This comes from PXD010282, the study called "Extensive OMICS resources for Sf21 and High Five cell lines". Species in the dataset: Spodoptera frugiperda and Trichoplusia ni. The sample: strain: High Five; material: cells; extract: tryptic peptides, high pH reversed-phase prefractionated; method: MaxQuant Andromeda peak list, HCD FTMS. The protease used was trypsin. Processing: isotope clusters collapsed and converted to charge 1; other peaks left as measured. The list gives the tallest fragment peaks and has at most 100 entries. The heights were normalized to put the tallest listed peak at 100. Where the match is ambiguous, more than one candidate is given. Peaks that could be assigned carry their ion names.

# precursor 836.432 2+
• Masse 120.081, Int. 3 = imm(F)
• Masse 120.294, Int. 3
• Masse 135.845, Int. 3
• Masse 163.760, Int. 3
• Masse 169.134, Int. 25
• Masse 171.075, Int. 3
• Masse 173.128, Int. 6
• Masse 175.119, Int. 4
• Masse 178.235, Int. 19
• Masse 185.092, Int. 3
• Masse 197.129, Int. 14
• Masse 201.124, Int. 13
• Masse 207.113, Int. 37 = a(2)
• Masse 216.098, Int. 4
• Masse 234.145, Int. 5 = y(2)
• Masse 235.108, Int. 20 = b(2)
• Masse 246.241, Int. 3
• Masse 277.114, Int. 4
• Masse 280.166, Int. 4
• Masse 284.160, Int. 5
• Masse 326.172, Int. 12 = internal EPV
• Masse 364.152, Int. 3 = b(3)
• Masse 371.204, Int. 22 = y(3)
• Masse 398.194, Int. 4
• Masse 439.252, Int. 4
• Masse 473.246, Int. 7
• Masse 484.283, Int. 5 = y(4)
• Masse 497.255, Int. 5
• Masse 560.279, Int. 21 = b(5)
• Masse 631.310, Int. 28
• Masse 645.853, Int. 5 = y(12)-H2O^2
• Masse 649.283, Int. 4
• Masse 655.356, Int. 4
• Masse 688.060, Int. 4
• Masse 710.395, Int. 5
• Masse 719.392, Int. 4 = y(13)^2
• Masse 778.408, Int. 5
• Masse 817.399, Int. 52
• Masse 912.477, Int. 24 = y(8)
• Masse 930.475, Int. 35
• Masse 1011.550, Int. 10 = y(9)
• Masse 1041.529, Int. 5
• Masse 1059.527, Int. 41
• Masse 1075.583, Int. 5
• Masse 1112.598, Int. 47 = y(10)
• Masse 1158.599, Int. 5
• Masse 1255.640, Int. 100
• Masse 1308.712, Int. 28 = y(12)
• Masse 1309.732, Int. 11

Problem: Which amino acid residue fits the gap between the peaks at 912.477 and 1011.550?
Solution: The peaks are 99.073 apart, matching valine (V) with residue mass 99.068.

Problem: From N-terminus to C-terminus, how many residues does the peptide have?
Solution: Its length is 15 residues.

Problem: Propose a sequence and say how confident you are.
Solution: SFEPVTVEDLAIHSK, high, 95%
Probably co-isolated: VTTNPVELWASPNSR [z=2] - 175.12 y(1), 201.12 b(2), 473.25 y(4), 817.40 y(7), 1059.53 y(9), 1158.60 y(10), 1255.64 y(11)